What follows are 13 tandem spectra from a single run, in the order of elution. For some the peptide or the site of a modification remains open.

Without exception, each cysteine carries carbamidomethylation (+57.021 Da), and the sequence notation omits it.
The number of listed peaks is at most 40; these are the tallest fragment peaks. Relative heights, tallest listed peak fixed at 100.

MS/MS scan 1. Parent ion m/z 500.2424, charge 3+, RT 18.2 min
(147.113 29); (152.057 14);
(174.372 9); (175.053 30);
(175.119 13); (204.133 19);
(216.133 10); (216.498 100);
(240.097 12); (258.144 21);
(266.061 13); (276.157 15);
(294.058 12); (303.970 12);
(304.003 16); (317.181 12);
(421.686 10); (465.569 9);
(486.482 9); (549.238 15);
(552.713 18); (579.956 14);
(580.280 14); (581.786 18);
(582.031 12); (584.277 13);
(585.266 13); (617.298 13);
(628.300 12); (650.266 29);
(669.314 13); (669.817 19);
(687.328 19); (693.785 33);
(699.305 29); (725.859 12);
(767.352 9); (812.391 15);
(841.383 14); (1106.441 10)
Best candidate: SKEDQVLNGHDEK (near certain)
Mods: none; Molecular formula: C61H99N19O25; Theoretical neutral mass: 1497.7059 Da; Precursor error: -0.4 ppm; Explained intensity: 25%; Backbone bonds with an ion: 6 of 12; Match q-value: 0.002; Protein: Poly(A) binding protein interacting protein 2B (PAIP2B, A0A3Q1NEJ5); Residues: 16-28; Taxon: Bos taurus
What each peak is: 147.113 [y1]; 216.133 [b2]; 258.144 [y2-H2O]; 276.157 [y2]; 317.181 [a3]; 585.266 [y5]; 669.314 [b6-H2O]; 687.328 [b6]; 699.305 [y6]; 812.391 [y7]

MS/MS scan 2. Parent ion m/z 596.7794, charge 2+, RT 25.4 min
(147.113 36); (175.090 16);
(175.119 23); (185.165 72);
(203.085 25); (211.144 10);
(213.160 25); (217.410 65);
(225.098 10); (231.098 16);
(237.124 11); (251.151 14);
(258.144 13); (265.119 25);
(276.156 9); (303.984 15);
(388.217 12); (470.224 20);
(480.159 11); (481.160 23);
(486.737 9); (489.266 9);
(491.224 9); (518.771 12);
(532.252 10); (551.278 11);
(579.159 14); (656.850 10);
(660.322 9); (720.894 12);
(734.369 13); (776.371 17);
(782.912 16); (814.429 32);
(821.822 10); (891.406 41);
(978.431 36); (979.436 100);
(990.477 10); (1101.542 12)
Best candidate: AMVGTEDTPGSK (very likely)
Mods: none; Molecular formula: C48H81N13O20S; Theoretical neutral mass: 1191.5442 Da; Precursor error: +0.1 ppm; Explained intensity: 19%; Backbone bonds with an ion: 5 of 11; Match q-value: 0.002; Protein: Solute carrier organic anion transporter family member (SLCO2B1, A0AAA9SAU6); Residues: 29-40; Taxon: Bos taurus
What each peak is: 147.113 [y1]; 175.090 [a2]; 203.085 [b2]; 388.217 [y4]; 486.737 [y10-H2O++]; 489.266 [y5]; 891.406 [y9]; 990.477 [y10]

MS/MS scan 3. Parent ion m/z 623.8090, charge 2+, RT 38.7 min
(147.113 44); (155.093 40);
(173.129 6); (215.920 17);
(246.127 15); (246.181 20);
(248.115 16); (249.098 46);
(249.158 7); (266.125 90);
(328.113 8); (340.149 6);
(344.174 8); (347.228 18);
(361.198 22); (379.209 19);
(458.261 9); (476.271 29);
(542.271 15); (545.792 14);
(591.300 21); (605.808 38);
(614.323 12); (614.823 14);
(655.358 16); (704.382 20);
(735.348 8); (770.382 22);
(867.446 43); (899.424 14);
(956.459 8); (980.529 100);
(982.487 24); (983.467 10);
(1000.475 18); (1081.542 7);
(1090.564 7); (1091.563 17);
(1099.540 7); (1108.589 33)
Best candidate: CLQNENLIDK (toss-up)
What each peak is: 147.113 [y1]; 246.127 [a2]; 956.459 [y8-NH3]
Likely also present: HQLYIDETVK, 2+, precursor 623.33. Ions: 246.181 [y2]; 266.125 [b2]; 347.228 [y3]; 379.209 [b3]; 476.271 [y4]; 542.271 [b4]; 591.300 [y5]; 655.358 [b5]; 704.382 [y6]; 770.382 [b6]; 867.446 [y7]; 899.424 [b7]; 980.529 [y8]; 1000.475 [b8]; 1099.540 [b9]; 1108.589 [y9]

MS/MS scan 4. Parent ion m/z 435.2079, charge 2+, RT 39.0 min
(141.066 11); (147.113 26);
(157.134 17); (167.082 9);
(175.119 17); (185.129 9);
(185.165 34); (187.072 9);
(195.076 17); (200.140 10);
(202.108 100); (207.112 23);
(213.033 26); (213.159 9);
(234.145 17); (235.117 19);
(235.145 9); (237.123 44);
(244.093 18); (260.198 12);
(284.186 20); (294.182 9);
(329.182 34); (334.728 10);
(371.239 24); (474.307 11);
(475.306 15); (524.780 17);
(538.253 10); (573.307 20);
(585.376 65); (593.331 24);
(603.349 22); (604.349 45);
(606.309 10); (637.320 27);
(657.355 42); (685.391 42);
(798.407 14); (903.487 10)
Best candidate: EM[+15.9949]GFELK (very likely)
Mods: oxidation on M2; Molecular formula: C38H60N8O13S; Theoretical neutral mass: 868.4001 Da; Precursor error: +1.4 ppm; Explained intensity: 7%; Backbone bonds with an ion: 3 of 6; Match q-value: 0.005; Protein: Ubiquitin associated protein 1 (UBAP1, F6R2K6); Residues: 531-537; Taxon: Bos taurus
What each peak is: 147.113 [y1]; 260.198 [y2]; 593.331 [y5]

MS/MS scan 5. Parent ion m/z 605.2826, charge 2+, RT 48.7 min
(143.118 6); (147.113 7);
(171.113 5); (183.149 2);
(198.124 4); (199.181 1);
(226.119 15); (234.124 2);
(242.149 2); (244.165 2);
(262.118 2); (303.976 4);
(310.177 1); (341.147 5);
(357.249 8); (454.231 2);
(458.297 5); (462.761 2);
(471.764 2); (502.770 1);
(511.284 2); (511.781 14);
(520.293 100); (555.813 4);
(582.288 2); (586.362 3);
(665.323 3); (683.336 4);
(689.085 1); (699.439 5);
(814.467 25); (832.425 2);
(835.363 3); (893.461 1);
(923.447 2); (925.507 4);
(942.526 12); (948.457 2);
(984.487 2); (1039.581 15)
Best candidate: NFINDEMQAK (very likely)
Mods: none; Molecular formula: C51H80N14O18S; Theoretical neutral mass: 1208.5496 Da; Precursor error: +0.9 ppm; Explained intensity: 5%; Backbone bonds with an ion: 3 of 9; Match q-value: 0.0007; Protein: Protein-L-isoaspartate O-methyltransferase domain-containing protein 1 (PCMTD1, A2VDP2); Residues: 257-266; Taxon: Bos taurus
What each peak is: 147.113 [y1]; 234.124 [a2]; 262.118 [b2]; 835.363 [y7]; 948.457 [y8]
Likely also present: VAPQDLQTPLK, 2+, precursor 605.35. Ions: 171.113 [b2]; 357.249 [y3]; 458.297 [y4]; 699.439 [y6]; 814.467 [y7]; 942.526 [y8]; 1039.581 [y9]

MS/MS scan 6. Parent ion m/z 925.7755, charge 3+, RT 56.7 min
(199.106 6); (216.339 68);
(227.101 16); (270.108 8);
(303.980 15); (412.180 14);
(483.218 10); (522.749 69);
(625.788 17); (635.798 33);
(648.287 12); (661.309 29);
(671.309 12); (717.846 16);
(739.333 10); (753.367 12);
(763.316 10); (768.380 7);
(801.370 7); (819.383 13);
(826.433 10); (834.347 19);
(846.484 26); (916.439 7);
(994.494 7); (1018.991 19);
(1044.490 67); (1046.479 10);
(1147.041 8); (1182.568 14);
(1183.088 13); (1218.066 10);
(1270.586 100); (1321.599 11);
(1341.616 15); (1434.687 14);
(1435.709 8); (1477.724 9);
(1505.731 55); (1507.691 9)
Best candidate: DGPAAAQQPEREALAPEPLADACGGGAR (very likely)
Mods: only the fixed ones; Molecular formula: C114H183N37O42S; Theoretical neutral mass: 2774.3042 Da; Precursor error: +0.2 ppm; Explained intensity: 76%; Backbone bonds with an ion: 12 of 27; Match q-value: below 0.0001; Protein: Endoplasmic reticulum metallopeptidase 1 (ERMP1, F1MI95); Residues: 23-50; Taxon: Bos taurus
What each peak is: 199.106 [int PE-CO]; 227.101 [int PE]; 270.108 [b3]; 412.180 [b5]; 483.218 [b6]; 522.749 [y11++]; 625.788 [b12++]; 635.798 [y13++]; 648.287 [y7]; 661.309 [b13++]; 671.309 [y14++]; 717.846 [b14++]; 739.333 [b8]; 753.367 [b15++]; 763.316 [y8]; 819.383 [y17-NH3++]; 834.347 [y9]; 1018.991 [y20++]; 1044.490 [y11]; 1147.041 [y22++]; 1182.568 [y23++]; 1270.586 [y13]; 1321.599 [b13]; 1341.616 [y14]; 1434.687 [b14]; 1477.724 [a15]; 1505.731 [b15]

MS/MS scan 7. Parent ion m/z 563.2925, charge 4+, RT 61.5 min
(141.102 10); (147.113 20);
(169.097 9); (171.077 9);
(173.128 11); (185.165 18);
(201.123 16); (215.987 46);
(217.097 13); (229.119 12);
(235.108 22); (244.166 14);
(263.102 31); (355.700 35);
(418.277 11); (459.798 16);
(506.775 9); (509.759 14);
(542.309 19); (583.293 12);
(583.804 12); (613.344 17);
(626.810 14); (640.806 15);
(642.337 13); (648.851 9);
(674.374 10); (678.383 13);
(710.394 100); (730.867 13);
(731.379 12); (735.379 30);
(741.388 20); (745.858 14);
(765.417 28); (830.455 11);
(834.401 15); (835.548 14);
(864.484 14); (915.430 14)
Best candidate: FDGAVTLTHSGGHFIPAAAPQR (very likely)
Mods: none; Molecular formula: C101H152N30O29; Theoretical neutral mass: 2249.1341 Da; Precursor error: +3.0 ppm; Explained intensity: 34%; Backbone bonds with an ion: 6 of 21; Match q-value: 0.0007; Protein: Esterase OVCA2 (OVCA2, Q3SZ07); Residues: 194-215; Taxon: Bos taurus
What each peak is: 235.108 [a2]; 263.102 [b2]; 355.700 [y7++]; 542.309 [y5]; 613.344 [y6]; 640.806 [b13++]; 710.394 [y7]; 830.455 [y16++]

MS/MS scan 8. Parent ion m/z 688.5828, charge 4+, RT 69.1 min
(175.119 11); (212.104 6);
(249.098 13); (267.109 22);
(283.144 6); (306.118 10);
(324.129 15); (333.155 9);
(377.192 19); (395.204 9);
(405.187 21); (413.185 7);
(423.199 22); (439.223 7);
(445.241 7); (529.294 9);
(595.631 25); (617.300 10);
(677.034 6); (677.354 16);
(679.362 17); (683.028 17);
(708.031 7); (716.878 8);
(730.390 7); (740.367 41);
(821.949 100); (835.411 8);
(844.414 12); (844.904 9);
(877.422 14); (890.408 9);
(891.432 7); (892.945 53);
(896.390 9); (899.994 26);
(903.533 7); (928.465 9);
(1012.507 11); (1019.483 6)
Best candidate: GGPAGSM[+15.9949]GPPAAPSSFRPEDELEHLTK (toss-up)
What each peak is: 212.104 [b3]; 283.144 [b4]; 595.631 [y15+++]; 835.411 [y14-H2O++]; 844.414 [y14++]; 892.945 [y15++]; 896.390 [b11]; 928.465 [y16++]; 1012.507 [y18++]
Likely also present: EHGVPILISEIHPGQPADR, 3+, precursor 689.03. Ions: 175.119 [y1]; 267.109 [b2]; 324.129 [b3]; 423.199 [b4]; 740.367 [y7]; 877.422 [y8]

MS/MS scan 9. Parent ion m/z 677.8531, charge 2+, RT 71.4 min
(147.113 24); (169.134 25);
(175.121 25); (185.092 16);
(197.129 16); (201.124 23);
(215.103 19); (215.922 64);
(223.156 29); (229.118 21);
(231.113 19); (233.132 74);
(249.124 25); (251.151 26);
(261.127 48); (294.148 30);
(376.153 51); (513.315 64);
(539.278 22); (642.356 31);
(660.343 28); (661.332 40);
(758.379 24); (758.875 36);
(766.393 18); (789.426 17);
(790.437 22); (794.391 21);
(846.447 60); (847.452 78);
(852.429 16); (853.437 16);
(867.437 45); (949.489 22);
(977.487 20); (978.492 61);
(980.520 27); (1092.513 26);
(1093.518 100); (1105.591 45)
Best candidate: TTTALTMFNAGVK (very likely)
Mods: none; Molecular formula: C59H99N15O19S; Theoretical neutral mass: 1353.6962 Da; Precursor error: -3.4 ppm; Explained intensity: 11%; Backbone bonds with an ion: 4 of 12; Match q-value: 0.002; Protein: N-fatty-acyl-amino acid synthase/hydrolase PM20D1 (PM20D1, Q2T9M7); Residues: 337-349; Taxon: Bos taurus
What each peak is: 147.113 [y1]; 185.092 [b2-H2O]; 766.393 [y7]; 867.437 [b8]; 980.520 [y9]; 1092.513 [b11-NH3]

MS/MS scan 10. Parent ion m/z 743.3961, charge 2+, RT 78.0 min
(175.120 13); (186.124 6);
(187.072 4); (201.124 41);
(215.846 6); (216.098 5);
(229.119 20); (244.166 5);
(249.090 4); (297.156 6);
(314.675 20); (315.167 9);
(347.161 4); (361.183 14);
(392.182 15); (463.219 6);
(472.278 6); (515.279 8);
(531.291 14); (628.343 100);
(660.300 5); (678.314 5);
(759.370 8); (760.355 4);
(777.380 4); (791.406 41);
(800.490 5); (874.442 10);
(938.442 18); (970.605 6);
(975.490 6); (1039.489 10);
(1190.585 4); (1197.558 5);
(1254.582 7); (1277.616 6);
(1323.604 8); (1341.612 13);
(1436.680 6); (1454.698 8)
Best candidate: DAEAEGLSAATLLPK (likely); else M[+15.9949]APAAGRGARGLWR (long shot)
What each peak is (best match): 187.072 [b2]; 244.166 [y2]; 800.490 [y8]; 970.605 [y10]
Likely also present: DLYANTVLSGGTTM[+15.9949]YPGIADR, 3+, precursor 744.36. Ions: 175.120 [y1]; 229.119 [b2]; 361.183 [y3]; 392.182 [b3]; 463.219 [b4]; 531.291 [y5]; 628.343 [y6]; 678.314 [b6]; 777.380 [b7]; 791.406 [y7]; 938.442 [y8]; 1039.489 [y9]; 1197.558 [y11]; 1254.582 [y12]; 1341.612 [y13]; 1454.698 [y14]

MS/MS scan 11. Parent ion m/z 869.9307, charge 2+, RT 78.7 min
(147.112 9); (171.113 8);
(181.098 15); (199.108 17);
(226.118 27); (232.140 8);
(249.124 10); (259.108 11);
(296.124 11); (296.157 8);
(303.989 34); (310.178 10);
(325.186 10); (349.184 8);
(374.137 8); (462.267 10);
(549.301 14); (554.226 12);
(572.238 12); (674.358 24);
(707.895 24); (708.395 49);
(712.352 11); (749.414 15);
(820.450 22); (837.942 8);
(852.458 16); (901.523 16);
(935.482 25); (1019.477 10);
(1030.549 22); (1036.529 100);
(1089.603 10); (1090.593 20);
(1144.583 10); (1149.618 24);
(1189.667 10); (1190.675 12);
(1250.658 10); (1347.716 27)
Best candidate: EFDPTITDASLSLSSR (near certain)
Mods: none; Molecular formula: C74H119N19O29; Theoretical neutral mass: 1737.8421 Da; Precursor error: +2.7 ppm; Explained intensity: 51%; Backbone bonds with an ion: 10 of 15; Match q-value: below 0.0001
What each peak is: 171.113 [int PT-CO]; 181.098 [int PT-H2O]; 199.108 [int PT]; 249.124 [a2]; 259.108 [b2-H2O]; 349.184 [y3]; 374.137 [b3-H2O]; 462.267 [y4]; 549.301 [y5]; 572.238 [b5-H2O]; 674.358 [y13++]; 749.414 [y7]; 820.450 [y8]; 935.482 [y9]; 1036.529 [y10]; 1149.618 [y11]; 1250.658 [y12]; 1347.716 [y13]

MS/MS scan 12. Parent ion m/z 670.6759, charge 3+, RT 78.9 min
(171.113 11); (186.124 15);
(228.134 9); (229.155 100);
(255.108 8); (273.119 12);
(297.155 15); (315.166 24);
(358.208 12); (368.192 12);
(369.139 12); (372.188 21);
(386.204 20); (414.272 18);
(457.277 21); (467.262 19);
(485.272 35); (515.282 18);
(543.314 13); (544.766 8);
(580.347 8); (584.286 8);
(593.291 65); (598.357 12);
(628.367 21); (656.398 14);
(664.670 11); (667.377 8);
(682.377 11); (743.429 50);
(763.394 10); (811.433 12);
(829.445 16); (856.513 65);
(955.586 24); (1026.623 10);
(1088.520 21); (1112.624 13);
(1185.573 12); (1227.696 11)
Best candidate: QEQVTAAVAHALEQQMQK (toss-up)
What each peak is: 369.139 [b3-NH3]; 664.670 [parent-H2O+++]; 763.394 [y14++]
Likely also present: LGGSAVISLEGKPL, 2+, precursor 670.89. Ions: 171.113 [b2]; 228.134 [b3]; 229.155 [y2]; 315.166 [b4]; 386.204 [b5]; 414.272 [y4]; 485.272 [b6]; 543.314 [y5]; 598.357 [b7]; 656.398 [y6]; 743.429 [y7]; 856.513 [y8]; 955.586 [y9]; 1026.623 [y10]; 1112.624 [b12]; 1227.696 [y13]

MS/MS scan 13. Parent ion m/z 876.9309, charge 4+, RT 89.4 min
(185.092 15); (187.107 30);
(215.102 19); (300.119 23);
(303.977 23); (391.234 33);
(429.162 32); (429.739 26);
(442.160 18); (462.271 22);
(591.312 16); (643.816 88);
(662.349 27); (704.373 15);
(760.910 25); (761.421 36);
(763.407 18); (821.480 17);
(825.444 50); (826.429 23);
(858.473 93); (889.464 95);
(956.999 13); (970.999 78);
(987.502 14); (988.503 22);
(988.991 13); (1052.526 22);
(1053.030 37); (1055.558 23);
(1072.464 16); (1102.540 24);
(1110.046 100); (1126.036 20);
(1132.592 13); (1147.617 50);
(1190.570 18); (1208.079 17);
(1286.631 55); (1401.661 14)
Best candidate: RIEVEQALAHPYLEQYYDPSDEPVAEAPFK (near certain)
Mods: none; Molecular formula: C160H234N38O51; Theoretical neutral mass: 3503.6885 Da; Precursor error: +1.7 ppm; Explained intensity: 78%; Backbone bonds with an ion: 16 of 29; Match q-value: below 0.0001; Protein: Mitogen-activated protein kinase 1 (MAPK1, P46196); Residues: 301-330; Taxon: Bos taurus
What each peak is: 185.092 [int PS]; 300.119 [int DPS]; 391.234 [y3]; 429.162 [int PSDE]; 429.739 [y8++]; 442.160 [int YYD]; 462.271 [y4]; 591.312 [y5]; 643.816 [y12++]; 662.349 [y6]; 704.373 [b12++]; 760.910 [b13++]; 761.421 [y7]; 825.444 [b14++]; 858.473 [y8]; 889.464 [b15++]; 970.999 [b16++]; 987.502 [y9]; 1052.526 [b17++]; 1053.030 [b17++ iso1]; 1102.540 [y10]; 1110.046 [b18++]; 1147.617 [b10]; 1286.631 [y12]; 1401.661 [y13]

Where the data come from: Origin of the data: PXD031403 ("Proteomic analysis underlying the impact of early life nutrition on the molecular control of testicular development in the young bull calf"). Species of origin: Bos taurus. The proteins had been digested by trypsin. The mass spectrometer used was Q Exactive, with HCD as the fragmentation method.